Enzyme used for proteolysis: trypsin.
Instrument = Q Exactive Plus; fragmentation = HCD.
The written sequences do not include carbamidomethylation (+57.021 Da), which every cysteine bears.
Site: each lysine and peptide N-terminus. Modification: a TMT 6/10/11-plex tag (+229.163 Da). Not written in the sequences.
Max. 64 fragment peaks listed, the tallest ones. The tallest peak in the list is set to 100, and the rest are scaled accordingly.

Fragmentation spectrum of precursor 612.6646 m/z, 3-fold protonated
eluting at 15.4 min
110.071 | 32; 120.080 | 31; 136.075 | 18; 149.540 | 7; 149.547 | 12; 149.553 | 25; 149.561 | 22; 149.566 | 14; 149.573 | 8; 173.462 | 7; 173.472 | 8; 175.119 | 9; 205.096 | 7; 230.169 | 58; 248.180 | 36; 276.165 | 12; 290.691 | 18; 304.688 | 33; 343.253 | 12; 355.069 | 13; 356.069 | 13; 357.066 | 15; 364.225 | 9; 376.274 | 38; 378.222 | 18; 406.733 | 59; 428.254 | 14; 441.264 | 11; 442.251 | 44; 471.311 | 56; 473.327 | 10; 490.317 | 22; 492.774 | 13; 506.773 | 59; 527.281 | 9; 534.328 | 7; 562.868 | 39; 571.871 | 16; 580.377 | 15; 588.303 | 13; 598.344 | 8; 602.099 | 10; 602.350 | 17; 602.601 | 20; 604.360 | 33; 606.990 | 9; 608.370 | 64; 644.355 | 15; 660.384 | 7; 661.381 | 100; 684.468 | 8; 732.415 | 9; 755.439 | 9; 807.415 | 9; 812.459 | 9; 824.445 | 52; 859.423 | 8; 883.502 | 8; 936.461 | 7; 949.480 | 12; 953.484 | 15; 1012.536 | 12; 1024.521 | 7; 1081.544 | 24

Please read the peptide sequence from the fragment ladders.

The precursor ion (m/z 612.6646, charge 3+) has a neutral mass of 1834.972 Da.

Here is the y series, read from the C-terminus and starting from water plus a proton (19.018):
y1 376.274: +357.256 = K(+229.16)
y2 490.317: +114.043 = N
y3 604.360: +114.043 = N
y4 661.381: +57.021 = G
y5 824.445: +163.064 = Y
y6 953.484: +129.039 = E
y7 1024.521: +71.037 = A
y8 1081.544: +57.023 = G
What is left from the last y ion to MH+: 754.44 = residues not identified by this step

Beginning at a proton (1.007), read the b ions from the N-terminus:
b1 343.253: +342.246 = L/I with the terminal +229.16
b2 471.311: +128.058 = Q
b3 608.370: +137.059 = H
b4 755.439: +147.069 = F
b5 812.459: +57.020 = G
b6 883.502: +71.043 = A
b7 1012.536: +129.034 = E

The spectrum matches IQHFGAEYGNNK, whose calculated mass is 1834.973 Da. The ladders do not distinguish L from I.

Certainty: 99%
Explained peaks: 110.071 = immonium H | 120.080 = immonium F | 136.075 = immonium Y | 205.096 = internal FG | 230.169 = intact tag | 304.688 = b3++ | 343.253 = b1 | 376.274 = y1 | 378.222 = b4++ | 406.733 = b5++ | 442.251 = b6++ | 471.311 = b2 | 490.317 = y2 | 506.773 = b7++ | 580.377 = a3 | 588.303 = b8++ | 604.360 = y3 | 606.990 = prec-NH3+++ | 608.370 = b3 | 644.355 = y4-NH3 | 661.381 = y4 | 755.439 = b4 | 807.415 = y5-NH3 | 812.459 = b5 | 824.445 = y5 | 883.502 = b6 | 936.461 = y6-NH3 | 953.484 = y6 | 1012.536 = b7 | 1024.521 = y7 | 1081.544 = y8